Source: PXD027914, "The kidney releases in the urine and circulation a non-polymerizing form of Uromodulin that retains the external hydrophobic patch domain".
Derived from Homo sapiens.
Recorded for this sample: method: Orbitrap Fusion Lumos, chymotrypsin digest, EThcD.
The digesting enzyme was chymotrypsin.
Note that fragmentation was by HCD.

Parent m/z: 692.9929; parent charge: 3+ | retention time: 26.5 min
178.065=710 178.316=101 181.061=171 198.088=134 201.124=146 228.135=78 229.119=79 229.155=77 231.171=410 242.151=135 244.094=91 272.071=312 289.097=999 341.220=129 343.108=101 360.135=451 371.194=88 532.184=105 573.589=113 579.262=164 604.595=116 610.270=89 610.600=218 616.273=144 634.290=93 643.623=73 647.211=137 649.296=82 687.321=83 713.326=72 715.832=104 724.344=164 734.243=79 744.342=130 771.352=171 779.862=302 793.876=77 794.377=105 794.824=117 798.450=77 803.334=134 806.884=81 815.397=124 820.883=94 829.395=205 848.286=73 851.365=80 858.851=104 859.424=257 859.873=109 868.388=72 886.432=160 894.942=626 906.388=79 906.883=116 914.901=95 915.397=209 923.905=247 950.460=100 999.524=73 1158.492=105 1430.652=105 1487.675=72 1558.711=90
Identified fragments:
201.124: internal DL-CO
228.135: internal QV
229.119: internal DL
231.171: y2
242.151: internal LQ
244.094: internal AGD
272.071: b2-NH3
289.097: b2
341.220: y3-H2O
343.108: b3-NH3
360.135: b3
532.184: b5
647.211: b6
687.321: prec-NH3(3+)
734.243: b7
794.824: b15-NH3(2+)
803.334: b15(2+)
848.286: b8
851.365: b16-NH3(2+)
859.424: y16(2+)
859.873: b16(2+)
886.432: y17-NH3(2+)
894.942: y17(2+)
914.901: b17-H2O(2+)
915.397: b17-NH3(2+)
923.905: b17(2+)
950.460: y18-NH3(2+)
Shortlist:
#1 C[Carbamidomethyl]QAGDDSNSNKKNADLQVL, very high, 99%
Modifications: carbamidomethylation on C1; Formula: C82H137N27O34S; Explained intensity: 53%; Backbone bonds with an ion: 9 of 18; From protein: Polymeric immunoglobulin receptor (PIGR, P01833); Precursor neutral mass: 2075.957 Da